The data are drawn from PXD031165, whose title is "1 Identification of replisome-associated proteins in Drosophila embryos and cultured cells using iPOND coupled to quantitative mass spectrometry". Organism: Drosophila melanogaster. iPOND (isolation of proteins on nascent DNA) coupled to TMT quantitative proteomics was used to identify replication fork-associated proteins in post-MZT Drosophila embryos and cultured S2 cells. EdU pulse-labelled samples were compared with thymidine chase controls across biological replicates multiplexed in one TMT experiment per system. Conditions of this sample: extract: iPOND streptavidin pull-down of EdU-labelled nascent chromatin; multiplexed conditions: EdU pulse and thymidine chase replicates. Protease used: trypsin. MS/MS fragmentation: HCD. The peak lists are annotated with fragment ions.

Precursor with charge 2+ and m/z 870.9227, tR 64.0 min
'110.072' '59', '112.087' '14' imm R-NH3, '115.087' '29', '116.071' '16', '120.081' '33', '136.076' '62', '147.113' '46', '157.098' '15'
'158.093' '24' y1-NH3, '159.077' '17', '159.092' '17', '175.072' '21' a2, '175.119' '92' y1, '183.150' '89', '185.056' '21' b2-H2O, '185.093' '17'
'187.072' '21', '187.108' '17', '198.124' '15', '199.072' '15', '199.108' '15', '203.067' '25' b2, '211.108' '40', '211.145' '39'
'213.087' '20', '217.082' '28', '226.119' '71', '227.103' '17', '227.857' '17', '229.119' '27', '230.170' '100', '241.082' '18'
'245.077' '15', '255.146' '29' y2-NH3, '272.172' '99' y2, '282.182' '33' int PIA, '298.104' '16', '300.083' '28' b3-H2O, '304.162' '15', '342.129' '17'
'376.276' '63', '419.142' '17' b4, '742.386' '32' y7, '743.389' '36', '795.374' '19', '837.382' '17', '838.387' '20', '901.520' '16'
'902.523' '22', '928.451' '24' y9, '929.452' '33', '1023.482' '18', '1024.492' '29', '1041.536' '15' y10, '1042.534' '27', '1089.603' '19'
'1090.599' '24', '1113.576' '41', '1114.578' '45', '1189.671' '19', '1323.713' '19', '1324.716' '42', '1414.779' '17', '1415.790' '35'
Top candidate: DSDTPIALADNGGLEPR
Certainty: probable, 90%
Chemical formula: C72H117N21O29 | Calculated monoisotopic mass: 1739.8326 Da | Mass error: -1.0 ppm | Bonds covered: 7 of 16 | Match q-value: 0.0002